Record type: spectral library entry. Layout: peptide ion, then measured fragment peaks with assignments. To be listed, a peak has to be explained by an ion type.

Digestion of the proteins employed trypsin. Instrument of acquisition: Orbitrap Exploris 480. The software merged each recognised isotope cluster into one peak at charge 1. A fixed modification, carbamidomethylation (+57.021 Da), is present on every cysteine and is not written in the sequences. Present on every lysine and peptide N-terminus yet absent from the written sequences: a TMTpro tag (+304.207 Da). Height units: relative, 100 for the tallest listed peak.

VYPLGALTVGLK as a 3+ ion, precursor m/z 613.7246
242.150	4	internal-LGA
268.165	11	internal-PLG
305.214	14	tag ion
404.282	23	b1
451.320	49	y1
564.403	13	y2
567.346	74	b2
621.425	70	y3
664.398	41	b3
777.485	9	b4
821.546	4	y5
834.504	100	b5
905.541	51	b6
Estimated probability: 0.99